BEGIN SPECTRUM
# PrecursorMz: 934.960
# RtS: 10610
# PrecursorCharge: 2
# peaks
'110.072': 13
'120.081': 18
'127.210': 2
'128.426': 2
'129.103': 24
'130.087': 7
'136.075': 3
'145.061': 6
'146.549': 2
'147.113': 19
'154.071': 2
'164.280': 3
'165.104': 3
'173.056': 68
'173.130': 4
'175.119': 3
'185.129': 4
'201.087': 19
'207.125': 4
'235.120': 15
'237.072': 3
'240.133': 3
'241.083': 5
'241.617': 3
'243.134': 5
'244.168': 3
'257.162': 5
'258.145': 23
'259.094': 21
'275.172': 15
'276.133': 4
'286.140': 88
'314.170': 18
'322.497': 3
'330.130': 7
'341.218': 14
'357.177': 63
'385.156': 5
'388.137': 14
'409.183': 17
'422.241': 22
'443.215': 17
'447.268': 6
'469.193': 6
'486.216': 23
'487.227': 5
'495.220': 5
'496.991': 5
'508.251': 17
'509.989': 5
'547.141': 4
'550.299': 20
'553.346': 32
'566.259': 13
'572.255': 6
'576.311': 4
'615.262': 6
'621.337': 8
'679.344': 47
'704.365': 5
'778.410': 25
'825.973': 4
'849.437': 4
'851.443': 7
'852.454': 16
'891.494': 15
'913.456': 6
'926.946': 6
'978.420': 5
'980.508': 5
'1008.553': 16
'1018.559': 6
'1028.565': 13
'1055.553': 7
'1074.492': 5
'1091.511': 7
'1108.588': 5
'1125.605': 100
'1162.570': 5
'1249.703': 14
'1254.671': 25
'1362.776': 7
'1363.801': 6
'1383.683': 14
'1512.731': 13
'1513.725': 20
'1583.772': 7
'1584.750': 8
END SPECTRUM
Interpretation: (+43.01)-ELAEEEPHLVEQFQK
Match probability: 0.99
Modifications: carbamylation on the N-terminus | Matched intensity: 70% | Bond coverage: 14 of 14 | Taxon: Homo sapiens | Order not fixed by the main ion series: none
Fragment assignments:
y1	147.113
y2	275.172
y3	422.241
y4	550.299
y5	679.344
y6	778.410
y7	891.494
y8	1028.565
y9	1125.605
y11	1383.683
y12	1512.731
y13	1583.772
b1	173.056
b2	286.140
b3	357.177
b4	486.216
b5	615.262
b8	978.420
b9	1091.511
y1-H2O	129.103
y1-NH3	130.087
y2-H2O	257.162
y9-NH3	1108.588
a1	145.061
a2	258.145
int. LA	185.129
int. AE	201.087
int. PH-CO	207.125
int. PH	235.120
int. EE-H2O	241.083
int. EE	259.094
int. QF	276.133
int. LAE	314.170
int. AEE	330.130
int. EEE	388.137
int. LAEE	443.215
int. PHLVE	576.311
imm. H	110.072
imm. F	120.081
y12 isotope	1513.725

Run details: Sample: Homo sapiens. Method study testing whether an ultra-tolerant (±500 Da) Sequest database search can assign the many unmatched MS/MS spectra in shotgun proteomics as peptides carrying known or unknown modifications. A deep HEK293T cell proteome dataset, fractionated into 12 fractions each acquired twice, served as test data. Sample details: strain: HEK293T; material: cells; method: Q Exactive, data-dependent MS/MS. Protein cleavage by trypsin. Fragmentation by HCD.